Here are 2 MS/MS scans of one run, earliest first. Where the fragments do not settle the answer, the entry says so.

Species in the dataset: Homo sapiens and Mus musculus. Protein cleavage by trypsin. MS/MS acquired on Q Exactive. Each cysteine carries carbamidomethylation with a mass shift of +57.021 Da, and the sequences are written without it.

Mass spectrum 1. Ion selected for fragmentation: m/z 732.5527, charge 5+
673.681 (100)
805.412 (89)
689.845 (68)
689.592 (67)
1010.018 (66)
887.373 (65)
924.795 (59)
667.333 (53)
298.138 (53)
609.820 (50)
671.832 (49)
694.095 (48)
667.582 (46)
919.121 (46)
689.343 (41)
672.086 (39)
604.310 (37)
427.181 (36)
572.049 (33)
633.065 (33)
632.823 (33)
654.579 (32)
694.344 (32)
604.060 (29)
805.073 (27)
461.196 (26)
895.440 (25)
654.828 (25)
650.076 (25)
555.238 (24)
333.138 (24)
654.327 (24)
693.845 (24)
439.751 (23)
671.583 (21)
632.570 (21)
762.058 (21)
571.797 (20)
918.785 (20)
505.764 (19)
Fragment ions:
333.14,y_4
461.20,y_5
887.37,y_9
439.75,b_7 2+
609.82,b_10 2+
1010.02,b_18 2+
673.68,b_18 3+
762.06,b_21 3+
805.07,b_22 3+
924.80,b_26 3+
298.14,int. PAE
427.18,int. PEAE
555.24,int. PEAEQ
Proposed sequence: RRPENPKPQDGKETKAADPPAENSSAPEAEQGGAE, 0.60

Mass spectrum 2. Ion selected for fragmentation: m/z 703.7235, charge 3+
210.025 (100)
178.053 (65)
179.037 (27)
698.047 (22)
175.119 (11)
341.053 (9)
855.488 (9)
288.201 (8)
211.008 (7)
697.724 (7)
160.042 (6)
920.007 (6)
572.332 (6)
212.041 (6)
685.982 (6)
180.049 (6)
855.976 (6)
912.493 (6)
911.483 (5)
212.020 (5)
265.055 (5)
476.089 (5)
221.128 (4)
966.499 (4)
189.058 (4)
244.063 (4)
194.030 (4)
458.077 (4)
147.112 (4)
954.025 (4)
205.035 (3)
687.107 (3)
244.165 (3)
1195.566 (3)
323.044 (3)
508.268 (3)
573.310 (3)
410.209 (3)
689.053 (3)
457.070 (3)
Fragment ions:
175.12,y_1
288.20,y_2
573.31,y_5
572.33,y_10 2+
855.49,y_15 2+
920.01,y_16 2+
966.50,b_8
911.48,b_16 2+
912.49,y_8-NH3
697.72,p-H2O 3+
698.05,p-NH3 3+
Proposed sequence: NREPVQLETLSIRGNNIR, 0.90
Backbone bonds with an ion: 6 of 17; Source protein: Small nuclear ribonucleoprotein Sm D1 (SNRPD1, P62314); Residues whose order the peaks leave open: N1-R2, P4-E8, T9-R13, G14-N16